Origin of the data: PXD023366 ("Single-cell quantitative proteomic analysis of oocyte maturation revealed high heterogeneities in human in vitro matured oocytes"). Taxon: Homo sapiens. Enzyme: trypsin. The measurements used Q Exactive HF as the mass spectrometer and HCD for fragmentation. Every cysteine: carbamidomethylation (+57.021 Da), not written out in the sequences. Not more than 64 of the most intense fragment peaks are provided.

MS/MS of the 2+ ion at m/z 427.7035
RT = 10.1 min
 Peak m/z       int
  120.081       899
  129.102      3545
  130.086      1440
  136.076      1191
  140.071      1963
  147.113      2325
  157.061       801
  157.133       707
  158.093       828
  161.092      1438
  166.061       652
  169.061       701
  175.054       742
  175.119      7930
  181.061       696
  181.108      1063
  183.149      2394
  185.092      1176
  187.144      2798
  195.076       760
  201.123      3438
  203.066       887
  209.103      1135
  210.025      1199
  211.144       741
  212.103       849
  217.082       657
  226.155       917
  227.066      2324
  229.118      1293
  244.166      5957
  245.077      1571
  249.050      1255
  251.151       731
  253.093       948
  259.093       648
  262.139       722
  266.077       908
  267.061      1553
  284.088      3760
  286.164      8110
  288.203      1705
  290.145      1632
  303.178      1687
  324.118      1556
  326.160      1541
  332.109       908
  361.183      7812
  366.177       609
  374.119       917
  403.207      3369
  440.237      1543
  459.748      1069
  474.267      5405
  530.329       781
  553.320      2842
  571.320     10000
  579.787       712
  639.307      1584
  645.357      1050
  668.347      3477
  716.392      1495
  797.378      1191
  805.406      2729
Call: GQ[-17.0265]DPLADR
Conf.: likely
Peak labels:
571.320: y5
286.164: y5++
175.119: y1
361.183: y3
474.267: y4
284.088: b3
183.149: internal-PL-CO
227.066: internal-Q[-17.0265]D
290.145: y2
324.118: internal-Q[-17.0265]DP
267.061: b3-NH3
797.378: y7
266.077: b3-H2O
158.093: y1-NH3
211.144: internal-PL
169.061: b2